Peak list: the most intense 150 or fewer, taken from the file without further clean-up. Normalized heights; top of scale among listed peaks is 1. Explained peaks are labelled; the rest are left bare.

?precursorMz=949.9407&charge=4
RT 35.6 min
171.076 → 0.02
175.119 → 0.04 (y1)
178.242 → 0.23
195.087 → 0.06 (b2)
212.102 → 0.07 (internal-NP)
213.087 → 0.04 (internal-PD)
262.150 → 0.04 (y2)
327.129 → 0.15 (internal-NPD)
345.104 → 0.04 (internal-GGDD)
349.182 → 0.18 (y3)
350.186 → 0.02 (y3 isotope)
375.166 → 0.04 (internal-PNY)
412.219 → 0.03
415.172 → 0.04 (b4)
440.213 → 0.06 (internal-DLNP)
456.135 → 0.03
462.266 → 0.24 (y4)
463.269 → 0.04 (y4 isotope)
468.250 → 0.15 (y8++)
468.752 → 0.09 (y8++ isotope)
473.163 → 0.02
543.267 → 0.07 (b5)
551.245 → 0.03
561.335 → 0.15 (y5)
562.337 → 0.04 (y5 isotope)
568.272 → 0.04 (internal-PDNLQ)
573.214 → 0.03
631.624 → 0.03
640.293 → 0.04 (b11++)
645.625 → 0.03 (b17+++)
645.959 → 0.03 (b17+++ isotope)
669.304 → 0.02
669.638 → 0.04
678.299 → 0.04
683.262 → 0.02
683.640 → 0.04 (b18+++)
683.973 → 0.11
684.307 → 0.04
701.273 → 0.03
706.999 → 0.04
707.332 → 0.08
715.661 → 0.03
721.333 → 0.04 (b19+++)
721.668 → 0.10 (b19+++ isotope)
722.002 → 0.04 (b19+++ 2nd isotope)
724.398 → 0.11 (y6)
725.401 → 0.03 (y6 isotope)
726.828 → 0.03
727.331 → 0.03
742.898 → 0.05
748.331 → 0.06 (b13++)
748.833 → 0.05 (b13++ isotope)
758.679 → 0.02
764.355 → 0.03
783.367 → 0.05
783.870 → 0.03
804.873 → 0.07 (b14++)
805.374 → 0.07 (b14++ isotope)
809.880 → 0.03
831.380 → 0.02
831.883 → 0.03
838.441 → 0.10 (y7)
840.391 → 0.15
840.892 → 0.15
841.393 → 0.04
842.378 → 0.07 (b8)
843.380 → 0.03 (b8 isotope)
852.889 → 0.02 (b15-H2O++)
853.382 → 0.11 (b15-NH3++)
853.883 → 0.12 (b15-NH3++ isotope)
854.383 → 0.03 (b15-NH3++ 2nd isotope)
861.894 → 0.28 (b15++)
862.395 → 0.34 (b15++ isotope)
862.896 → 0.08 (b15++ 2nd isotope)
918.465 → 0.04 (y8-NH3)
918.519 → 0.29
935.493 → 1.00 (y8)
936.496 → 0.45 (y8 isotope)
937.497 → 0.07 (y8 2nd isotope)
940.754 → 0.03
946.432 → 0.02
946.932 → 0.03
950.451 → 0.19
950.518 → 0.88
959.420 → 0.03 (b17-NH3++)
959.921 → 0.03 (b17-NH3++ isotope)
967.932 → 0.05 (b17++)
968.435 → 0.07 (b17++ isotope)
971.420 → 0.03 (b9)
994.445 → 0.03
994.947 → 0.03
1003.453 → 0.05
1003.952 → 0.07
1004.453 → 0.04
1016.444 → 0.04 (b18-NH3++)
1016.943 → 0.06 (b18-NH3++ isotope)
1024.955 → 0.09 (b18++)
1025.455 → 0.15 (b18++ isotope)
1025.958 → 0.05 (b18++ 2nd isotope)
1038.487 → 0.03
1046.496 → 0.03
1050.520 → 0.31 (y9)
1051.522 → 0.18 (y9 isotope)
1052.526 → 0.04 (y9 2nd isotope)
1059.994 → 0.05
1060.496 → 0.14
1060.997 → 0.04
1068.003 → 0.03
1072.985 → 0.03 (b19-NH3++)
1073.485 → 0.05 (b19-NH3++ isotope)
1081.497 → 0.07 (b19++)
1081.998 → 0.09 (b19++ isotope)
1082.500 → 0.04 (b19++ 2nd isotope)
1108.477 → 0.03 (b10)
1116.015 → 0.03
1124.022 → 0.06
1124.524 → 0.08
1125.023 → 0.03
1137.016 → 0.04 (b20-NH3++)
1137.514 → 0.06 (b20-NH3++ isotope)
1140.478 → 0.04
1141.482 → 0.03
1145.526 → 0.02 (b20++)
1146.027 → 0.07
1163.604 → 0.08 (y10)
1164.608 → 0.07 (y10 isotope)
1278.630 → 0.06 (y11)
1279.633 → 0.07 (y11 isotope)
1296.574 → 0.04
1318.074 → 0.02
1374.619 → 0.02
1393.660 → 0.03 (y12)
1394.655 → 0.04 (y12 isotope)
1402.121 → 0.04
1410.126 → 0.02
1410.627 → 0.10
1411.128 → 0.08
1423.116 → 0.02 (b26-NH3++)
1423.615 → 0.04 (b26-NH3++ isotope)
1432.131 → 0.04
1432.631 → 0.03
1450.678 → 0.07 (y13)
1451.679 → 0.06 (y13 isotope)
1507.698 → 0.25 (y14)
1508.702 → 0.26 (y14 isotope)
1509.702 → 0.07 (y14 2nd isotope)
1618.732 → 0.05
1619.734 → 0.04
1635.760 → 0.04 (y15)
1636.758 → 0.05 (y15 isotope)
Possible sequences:
#1 HGGYKPSDEHK[+43.0058]TDLNPDNLQGGDDLDPNYVLSSR (high)
Formula: C160H242N48O60; Calculated monoisotopic mass: 3795.7361 Da; Error: -0.6 ppm; Intensity explained: 64%; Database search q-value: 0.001; Protein match: Creatine kinase B-type (CKB, P12277); Residues: 97-130; Observed mass: 3795.734 Da

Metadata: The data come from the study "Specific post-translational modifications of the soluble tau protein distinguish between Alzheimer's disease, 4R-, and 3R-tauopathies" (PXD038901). This sample is of Homo sapiens origin. Experimental condition: material: post mortem brain cortex. Proteolysis was carried out with trypsin. How were the spectra acquired? On Orbitrap Fusion Lumos, using HCD.